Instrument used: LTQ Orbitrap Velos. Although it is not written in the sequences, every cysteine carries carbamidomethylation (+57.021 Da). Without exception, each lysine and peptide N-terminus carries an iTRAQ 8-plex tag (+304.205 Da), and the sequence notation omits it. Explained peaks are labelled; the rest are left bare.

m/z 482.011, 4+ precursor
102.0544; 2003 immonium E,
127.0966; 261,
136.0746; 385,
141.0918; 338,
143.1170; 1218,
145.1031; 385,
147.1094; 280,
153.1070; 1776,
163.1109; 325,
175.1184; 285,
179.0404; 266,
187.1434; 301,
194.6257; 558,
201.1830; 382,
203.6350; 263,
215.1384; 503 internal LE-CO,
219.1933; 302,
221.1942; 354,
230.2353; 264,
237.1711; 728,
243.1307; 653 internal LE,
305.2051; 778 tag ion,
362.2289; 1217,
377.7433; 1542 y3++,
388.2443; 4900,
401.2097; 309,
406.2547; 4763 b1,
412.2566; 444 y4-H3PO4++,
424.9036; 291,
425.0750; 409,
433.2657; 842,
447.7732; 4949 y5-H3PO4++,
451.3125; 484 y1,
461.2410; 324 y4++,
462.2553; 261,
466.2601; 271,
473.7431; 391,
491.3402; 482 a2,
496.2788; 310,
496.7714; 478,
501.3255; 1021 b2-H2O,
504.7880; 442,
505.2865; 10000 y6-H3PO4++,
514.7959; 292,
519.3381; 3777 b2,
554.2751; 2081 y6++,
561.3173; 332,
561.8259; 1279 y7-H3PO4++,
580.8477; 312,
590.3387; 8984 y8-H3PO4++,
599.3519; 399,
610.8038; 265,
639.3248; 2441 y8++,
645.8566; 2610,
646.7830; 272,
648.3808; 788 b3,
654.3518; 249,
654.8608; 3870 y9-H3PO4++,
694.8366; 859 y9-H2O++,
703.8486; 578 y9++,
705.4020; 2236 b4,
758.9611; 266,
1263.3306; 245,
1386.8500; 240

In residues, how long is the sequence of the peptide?
Residues: 11.

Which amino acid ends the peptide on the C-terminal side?
Lysine, written K.

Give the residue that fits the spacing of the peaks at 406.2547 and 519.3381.
The gap equals 113.0834 and corresponds to leucine or isoleucine (L/I), which has a residue mass of 113.0841.

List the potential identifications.
TLEGIDAS(+79.97)FRK
Probability correct: 0.99

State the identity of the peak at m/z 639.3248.
Assignment for m/z 639.3248: y8++, i.e. the last 8 residues (GIDASFRK), charge 2+.

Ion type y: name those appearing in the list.
y1, y3, y4, y6, y8 and y9.

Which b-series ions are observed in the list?
b1, b2, b3 and b4.